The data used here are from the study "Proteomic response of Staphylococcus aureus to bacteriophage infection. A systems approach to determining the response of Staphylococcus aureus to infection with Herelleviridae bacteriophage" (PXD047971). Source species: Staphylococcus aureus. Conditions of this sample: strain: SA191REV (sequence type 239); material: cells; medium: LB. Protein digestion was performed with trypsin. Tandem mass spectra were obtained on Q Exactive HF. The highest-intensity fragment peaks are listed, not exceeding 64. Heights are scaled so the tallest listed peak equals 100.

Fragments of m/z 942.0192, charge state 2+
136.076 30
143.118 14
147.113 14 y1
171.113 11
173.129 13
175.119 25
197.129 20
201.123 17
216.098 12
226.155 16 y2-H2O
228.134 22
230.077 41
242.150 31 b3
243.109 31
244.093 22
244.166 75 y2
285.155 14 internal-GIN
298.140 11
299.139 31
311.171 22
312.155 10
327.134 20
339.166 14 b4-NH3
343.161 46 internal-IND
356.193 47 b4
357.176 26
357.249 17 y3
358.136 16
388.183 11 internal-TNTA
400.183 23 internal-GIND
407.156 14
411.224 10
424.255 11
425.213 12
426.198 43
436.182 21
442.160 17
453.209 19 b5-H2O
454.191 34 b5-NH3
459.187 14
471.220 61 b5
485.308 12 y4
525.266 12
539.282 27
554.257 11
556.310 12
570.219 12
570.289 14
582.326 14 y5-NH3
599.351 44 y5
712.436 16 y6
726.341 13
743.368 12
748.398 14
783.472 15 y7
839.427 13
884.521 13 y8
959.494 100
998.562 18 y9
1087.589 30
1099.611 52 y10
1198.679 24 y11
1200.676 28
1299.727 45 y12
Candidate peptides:
- AGINDITVTNTAINQLPK: high, 99%
Elemental formula: C81H139N23O28; Theoretical neutral mass: 1882.0160 Da; Explained intensity: 45%; Backbone bonds with an ion: 15 of 17